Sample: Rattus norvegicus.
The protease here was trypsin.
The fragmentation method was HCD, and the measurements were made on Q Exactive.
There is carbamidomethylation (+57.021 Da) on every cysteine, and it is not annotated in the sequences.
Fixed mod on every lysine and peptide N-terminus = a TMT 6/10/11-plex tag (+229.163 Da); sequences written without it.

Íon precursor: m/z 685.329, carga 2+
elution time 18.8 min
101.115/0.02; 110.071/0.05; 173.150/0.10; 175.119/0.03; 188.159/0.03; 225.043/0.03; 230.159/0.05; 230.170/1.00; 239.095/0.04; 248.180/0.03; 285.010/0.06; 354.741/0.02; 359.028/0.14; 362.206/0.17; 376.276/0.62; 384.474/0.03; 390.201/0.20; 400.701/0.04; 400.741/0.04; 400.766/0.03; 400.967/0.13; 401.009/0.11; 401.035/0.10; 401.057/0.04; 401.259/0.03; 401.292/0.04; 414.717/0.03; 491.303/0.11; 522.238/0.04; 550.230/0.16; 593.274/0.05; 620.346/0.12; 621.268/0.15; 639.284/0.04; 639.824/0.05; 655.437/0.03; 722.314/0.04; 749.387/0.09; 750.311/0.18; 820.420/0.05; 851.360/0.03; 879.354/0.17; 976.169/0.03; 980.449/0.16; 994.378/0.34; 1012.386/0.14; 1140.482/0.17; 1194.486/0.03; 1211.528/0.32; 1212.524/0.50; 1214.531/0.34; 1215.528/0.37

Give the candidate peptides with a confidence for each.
{"CCAEEDK": "confident"}

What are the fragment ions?
y1+ at 376.276; y2+ at 491.303; y3+ at 620.346; y4+ at 749.387; y5+ at 820.420; y6+ at 980.449; b1+ at 390.201; b2+ at 550.230; b3+ at 621.268; b4+ at 750.311; b5+ at 879.354; b6+ at 994.378; a1+ at 362.206; a2+ at 522.238; a3+ at 593.274; a4+ at 722.314; a5+ at 851.360; tag ion at 230.170

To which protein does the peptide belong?
PHD finger protein 3 (Phf3, D3ZKI5), residues 748 to 754.

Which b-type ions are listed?
b1, b2, b3, b4, b5 and b6.

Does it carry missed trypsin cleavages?
Zero.

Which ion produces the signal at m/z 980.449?
m/z 980.449 is assigned as y6+, that is, the last 6 residues (CAEEDK), charge 1+.